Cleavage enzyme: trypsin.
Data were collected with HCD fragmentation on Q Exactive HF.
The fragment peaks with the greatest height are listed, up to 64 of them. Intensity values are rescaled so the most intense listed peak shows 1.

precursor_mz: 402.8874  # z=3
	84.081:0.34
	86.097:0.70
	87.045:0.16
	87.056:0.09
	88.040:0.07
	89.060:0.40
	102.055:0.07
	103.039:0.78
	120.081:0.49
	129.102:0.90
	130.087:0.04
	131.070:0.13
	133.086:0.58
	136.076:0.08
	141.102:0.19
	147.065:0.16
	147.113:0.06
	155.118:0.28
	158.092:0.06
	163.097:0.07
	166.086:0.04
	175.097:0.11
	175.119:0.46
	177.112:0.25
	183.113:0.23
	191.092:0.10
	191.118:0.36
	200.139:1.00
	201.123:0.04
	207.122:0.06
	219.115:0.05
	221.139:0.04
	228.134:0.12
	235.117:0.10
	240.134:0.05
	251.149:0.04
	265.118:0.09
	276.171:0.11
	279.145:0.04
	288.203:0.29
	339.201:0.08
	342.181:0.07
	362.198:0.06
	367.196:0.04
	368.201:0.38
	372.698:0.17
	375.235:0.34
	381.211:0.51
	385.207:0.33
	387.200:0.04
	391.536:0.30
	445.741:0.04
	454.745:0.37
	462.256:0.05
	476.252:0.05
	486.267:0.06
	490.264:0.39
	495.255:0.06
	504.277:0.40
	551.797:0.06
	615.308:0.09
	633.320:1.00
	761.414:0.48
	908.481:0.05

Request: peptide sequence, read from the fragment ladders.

Converting the precursor at m/z 402.8874 (3+) to neutral mass gives 1205.640 Da.

y series, read from the C-terminus, starting from water plus a proton (19.018):
y1 175.119: +156.101 = R
y2 288.203: +113.084 = L/I
y3 375.235: +87.032 = S
y4 504.277: +129.042 = E
y5 633.320: +129.043 = E
y6 761.414: +128.094 = K
y7 908.481: +147.067 = F
Spacing between the final y ion and MH+: 298.17 = a stretch that the mass alone does not identify

From these steps alone: <gap 298.17>FKEESLR. L stands for leucine or isoleucine, which have the same mass.

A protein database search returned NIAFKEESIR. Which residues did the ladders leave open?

- NIA: calculated 298.164, observed 298.17
Calculated mass 1205.640 Da; observed 1205.640 Da.

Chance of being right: 0.99
Assigned peaks: immonium K-NH3 at 84.081 | immonium L/I at 86.097 | a1 at 87.056 | immonium E at 102.055 | immonium F at 120.081 | y1-NH3 at 158.092 | y1 at 175.119 | internal SI-H2O at 183.113 | internal AF-CO at 191.118 | a2 at 200.139 | internal SI at 201.123 | internal AF at 219.115 | b2 at 228.134 | internal FK at 276.171 | y2 at 288.203 | y6-NH3^2 at 372.698 | y3 at 375.235 | y6^2 at 381.211 | y7-H2O^2 at 445.741 | y7^2 at 454.745 | internal AFKE at 476.252 | y4-H2O at 486.267 | y8^2 at 490.264 | y4 at 504.277 | y5-H2O at 615.308 | y5 at 633.320 | y6 at 761.414 | y7 at 908.481